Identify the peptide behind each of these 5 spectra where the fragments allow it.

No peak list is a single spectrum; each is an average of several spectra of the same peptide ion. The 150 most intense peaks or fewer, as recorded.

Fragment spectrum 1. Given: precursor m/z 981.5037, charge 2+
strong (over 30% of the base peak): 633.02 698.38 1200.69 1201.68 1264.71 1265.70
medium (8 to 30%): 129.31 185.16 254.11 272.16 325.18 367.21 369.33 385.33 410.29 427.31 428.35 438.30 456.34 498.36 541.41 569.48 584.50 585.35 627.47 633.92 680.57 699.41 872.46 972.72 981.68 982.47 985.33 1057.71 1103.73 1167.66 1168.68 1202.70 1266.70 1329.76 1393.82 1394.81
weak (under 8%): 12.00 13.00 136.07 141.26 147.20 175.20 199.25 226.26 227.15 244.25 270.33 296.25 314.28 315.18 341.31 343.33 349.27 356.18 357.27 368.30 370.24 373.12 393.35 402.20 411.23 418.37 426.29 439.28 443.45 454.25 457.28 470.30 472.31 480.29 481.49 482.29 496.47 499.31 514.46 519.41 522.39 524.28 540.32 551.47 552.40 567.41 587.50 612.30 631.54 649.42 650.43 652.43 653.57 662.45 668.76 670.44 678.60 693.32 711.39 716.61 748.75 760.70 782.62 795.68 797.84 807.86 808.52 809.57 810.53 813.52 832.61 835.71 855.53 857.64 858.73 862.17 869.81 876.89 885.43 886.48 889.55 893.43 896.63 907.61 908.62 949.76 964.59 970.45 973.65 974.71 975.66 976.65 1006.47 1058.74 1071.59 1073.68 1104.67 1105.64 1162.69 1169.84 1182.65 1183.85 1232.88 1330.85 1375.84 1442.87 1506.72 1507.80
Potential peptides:
  APSSLLEPPPTPTM(ox)ASPPR (confidence 70%)
  APSSLLEPPPTPTMASP(ox)PR (confidence 25%)
Identified fragments, taking the likeliest candidate: 141.26 a2 | 175.20 y1 | 272.16 y2 | 325.18 b4-H2O | 343.33 b4 | 369.33 y3 | 428.35 a5 | 438.30 b5-H2O or y4-H2O | 456.34 y4 or b5 | 541.41 a6 | 551.47 b6-H2O | 569.48 b6 | 584.50 y11 2+ | 633.02 y12 2+ | 670.44 a7 | 680.57 b7-H2O | 698.38 b7 | 699.41 b7 isotope | 855.53 y8-NH3 | 872.46 y8 | 972.72 prec-H2O 2+ | 1167.66 y11 | 1168.68 y11 isotope | 1264.71 y12 | 1265.70 y12 isotope | 1375.84 y13-H2O | 1393.82 y13 | 1394.81 y13 isotope

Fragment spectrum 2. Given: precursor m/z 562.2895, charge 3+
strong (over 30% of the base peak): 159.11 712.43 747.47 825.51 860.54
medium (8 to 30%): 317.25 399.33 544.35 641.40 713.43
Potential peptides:
  AGDKPGDALLDEWLGK (confidence 90%)
Identified fragments: 159.11 imm(W) | 317.25 y3 | 641.40 b7 | 712.43 b8 | 713.43 b8 isotope | 747.47 y6 | 825.51 b9 | 860.54 y7

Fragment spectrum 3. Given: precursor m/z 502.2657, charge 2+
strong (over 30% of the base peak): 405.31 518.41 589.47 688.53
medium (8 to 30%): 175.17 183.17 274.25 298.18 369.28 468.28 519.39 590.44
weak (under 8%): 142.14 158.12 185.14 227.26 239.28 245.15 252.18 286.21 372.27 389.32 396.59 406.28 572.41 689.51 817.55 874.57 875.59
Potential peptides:
  EGEVALMVR (confidence 99%)
Identified fragments: 158.12 y1-NH3 | 175.17 y1 | 274.25 y2 | 298.18 b3-H2O | 405.31 y3 | 406.28 y3 isotope | 468.28 b5-H2O | 518.41 y4 | 519.39 y4 isotope | 572.41 y5-NH3 | 589.47 y5 | 590.44 y5 isotope | 688.53 y6 | 689.51 y6 isotope | 817.55 y7 | 874.57 y8 | 875.59 y8 isotope

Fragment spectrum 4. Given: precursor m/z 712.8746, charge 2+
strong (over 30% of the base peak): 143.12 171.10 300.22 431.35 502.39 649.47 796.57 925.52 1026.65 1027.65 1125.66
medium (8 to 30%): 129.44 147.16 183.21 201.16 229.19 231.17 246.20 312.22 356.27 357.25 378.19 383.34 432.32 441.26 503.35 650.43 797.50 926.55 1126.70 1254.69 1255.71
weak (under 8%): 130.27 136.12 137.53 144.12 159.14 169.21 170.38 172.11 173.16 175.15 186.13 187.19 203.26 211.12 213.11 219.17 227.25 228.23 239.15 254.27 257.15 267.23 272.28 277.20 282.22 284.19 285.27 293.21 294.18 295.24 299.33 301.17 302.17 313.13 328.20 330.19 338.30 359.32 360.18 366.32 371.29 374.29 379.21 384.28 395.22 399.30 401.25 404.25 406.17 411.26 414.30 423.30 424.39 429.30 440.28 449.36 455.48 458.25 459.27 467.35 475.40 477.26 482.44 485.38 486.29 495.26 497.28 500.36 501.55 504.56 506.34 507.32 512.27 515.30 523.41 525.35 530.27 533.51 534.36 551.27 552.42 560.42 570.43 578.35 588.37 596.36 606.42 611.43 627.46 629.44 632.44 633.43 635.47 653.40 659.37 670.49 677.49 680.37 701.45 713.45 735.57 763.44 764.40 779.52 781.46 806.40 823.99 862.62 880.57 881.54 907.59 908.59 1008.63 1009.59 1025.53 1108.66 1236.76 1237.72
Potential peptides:
  AVEVTEFFAGQVK (confidence 99%)
Identified fragments: 143.12 a2 | 147.16 y1 | 171.10 b2 | 228.23 y2-H2O | 229.19 y2-NH3 | 246.20 y2 | 272.28 a3 | 282.22 b3-H2O | 300.22 b3 | 356.27 y3-H2O | 371.29 a4 | 374.29 y3 | 399.30 b4 | 414.30 y4-NH3 | 431.35 y4 | 432.32 y4 isotope | 485.38 y5-NH3 | 500.36 b5 | 502.39 y5 | 503.35 y5 isotope | 611.43 b6-H2O | 629.44 b6 | 632.44 y6-NH3 | 649.47 y6 | 650.43 y6 isotope | 796.57 y7 | 797.50 y7 isotope | 925.52 y8 | 926.55 y8 isotope | 1009.59 y9-NH3 | 1026.65 y9 | 1027.65 y9 isotope | 1108.66 y10-NH3 | 1125.66 y10 | 1126.70 y10 isotope | 1254.69 y11 | 1255.71 y11 isotope

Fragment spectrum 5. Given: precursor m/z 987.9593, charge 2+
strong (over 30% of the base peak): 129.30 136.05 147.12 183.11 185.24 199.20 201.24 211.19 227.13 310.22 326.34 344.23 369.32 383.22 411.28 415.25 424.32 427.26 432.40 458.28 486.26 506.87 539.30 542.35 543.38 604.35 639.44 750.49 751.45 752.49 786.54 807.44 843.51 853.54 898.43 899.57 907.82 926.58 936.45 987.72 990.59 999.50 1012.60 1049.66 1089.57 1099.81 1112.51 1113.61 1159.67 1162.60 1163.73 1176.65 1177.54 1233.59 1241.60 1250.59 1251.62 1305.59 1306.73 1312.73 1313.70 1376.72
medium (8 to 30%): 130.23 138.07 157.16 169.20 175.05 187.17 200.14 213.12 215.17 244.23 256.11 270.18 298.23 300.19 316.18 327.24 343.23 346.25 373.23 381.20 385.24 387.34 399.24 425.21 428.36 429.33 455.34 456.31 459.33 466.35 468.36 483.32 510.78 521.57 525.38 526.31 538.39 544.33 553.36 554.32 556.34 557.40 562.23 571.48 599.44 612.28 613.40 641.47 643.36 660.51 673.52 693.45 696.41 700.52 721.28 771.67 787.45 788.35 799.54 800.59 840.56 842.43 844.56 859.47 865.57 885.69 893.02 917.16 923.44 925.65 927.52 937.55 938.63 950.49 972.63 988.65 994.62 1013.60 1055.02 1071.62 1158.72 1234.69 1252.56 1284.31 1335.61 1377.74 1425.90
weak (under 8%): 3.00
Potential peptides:
  AAIN(deam)DIAESVM(ox)GFNTNYK (confidence 99%)
Identified fragments: 136.05 imm(Y) | 147.12 y1 | 310.22 y2 | 343.23 a4 | 424.32 y3 | 468.36 b5-H2O | 486.26 b5 | 525.38 y4 | 571.48 a6 | 599.44 b6 | 639.44 y5 | 786.54 y6 | 799.54 b8 | 843.51 y7 | 844.56 y7 isotope | 917.16 y16 2+ | 990.59 y8 | 1071.62 y9-H2O | 1089.57 y9 | 1176.65 y10 | 1177.54 y10 isotope | 1305.59 y11 | 1306.73 y11 isotope | 1376.72 y12 | 1377.74 y12 isotope

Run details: Sample source (organism): Zea mays. Fragmentation: HCD. Expect fragment mass errors of up to 0.5 m/z.